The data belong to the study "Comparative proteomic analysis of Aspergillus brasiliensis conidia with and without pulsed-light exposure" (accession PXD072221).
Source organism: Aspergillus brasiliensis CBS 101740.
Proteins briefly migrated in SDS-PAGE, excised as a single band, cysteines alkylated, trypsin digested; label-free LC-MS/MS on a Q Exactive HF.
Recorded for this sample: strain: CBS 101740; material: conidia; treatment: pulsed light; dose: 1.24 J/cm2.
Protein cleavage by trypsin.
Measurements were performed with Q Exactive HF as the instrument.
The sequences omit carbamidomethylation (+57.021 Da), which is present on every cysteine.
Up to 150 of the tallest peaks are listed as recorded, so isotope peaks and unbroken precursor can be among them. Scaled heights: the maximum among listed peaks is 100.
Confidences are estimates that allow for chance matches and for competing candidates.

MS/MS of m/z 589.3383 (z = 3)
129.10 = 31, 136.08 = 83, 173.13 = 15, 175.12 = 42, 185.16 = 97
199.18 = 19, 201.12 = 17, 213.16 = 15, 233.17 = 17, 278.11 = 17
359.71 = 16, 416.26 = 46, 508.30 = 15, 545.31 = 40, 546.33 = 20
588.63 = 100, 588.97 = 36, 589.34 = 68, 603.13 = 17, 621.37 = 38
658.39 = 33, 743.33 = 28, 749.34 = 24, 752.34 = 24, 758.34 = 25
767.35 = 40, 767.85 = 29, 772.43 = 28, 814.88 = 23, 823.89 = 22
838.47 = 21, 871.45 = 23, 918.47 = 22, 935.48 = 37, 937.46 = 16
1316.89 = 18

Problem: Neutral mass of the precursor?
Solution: 1764.993 Da, found by subtracting 1.00728 from the m/z and multiplying the difference by 3.

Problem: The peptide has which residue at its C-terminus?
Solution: R = arginine.

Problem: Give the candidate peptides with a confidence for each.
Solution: IIHTVGPIYNLELQR (99%)

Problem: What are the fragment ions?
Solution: y1 = 175.12 | y3 = 416.26 | y4 = 545.31 | y5 = 658.39 | y6 = 772.43 | y7 = 935.48 | b6 = 621.37 | b7 2+ = 359.71 | y7-NH3 = 918.47 | a2 = 199.18 | internal TV-CO = 173.13 | internal TV = 201.12 | internal YN = 278.11 | immonium Y = 136.08

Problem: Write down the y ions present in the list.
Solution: y1, y3, y4, y5, y6 and y7.

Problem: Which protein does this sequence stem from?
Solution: Macro domain-containing protein (ASPBRDRAFT_51579, A0A1L9UVY3), residues 111 to 125.

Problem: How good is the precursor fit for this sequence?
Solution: With a calculated m/z of 589.3368, the error comes to +2.5 ppm.

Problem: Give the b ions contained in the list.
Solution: b6 and b7.